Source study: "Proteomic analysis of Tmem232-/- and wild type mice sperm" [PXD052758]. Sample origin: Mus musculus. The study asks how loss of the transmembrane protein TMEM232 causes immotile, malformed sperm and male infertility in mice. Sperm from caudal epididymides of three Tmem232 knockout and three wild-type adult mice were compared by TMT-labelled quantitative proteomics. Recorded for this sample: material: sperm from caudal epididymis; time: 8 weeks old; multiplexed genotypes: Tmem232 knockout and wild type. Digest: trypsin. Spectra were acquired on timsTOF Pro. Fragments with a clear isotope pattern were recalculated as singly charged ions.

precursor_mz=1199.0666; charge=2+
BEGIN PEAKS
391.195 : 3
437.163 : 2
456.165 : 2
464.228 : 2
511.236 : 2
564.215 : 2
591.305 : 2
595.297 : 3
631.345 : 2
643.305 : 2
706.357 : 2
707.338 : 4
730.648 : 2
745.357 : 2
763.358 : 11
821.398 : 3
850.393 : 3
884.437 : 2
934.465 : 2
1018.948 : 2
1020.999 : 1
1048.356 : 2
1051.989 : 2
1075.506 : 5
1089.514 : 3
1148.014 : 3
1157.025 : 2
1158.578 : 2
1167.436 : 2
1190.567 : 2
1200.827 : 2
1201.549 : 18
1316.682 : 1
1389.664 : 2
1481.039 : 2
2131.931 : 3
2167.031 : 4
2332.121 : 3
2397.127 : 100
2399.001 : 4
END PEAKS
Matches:
  TEQVTFGGPTAQVVEM[Oxidation]DLSDTR (about even, 60%)
Neutral mass: 2396.119 Da
Assigned peaks: y(3) 391.195, y(5) 591.305, b(7)-H2O 745.357, b(7) 763.358, y(20)-NH3++ 1075.506, b(11) 1089.514, p-NH3++ 1190.567, y(20) 2167.031, p 2397.127